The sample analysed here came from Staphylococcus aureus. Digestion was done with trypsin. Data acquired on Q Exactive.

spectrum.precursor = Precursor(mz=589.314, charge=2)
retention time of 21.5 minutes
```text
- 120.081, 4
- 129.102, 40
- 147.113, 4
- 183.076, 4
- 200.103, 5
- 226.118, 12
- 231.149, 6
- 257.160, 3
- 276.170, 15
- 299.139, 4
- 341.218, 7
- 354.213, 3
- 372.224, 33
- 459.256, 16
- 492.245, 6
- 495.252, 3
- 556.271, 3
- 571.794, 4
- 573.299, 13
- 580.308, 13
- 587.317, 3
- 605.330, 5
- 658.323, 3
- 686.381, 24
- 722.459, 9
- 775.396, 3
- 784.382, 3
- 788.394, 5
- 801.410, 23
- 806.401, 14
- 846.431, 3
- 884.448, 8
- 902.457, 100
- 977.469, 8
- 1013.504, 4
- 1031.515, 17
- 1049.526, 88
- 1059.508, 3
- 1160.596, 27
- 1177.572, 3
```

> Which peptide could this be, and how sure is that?
KFTDLNSPQK (0.99)

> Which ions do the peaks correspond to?
imm(F) 120.081, y1-H2O 129.102, y1 147.113, internal-PQ 226.118, y2-H2O 257.160, b2 276.170, y3-H2O 354.213, y3 372.224, y4 459.256, b4 492.245, y5-NH3 556.271, y5 573.299, prec-H2O^2 580.308, b5-H2O 587.317, b5 605.330, y6 686.381, y7-NH3 784.382, b7-H2O 788.394, y7 801.410, b7 806.401, y8-H2O 884.448, y8 902.457, b9-H2O 1013.504, b9 1031.515, y9 1049.526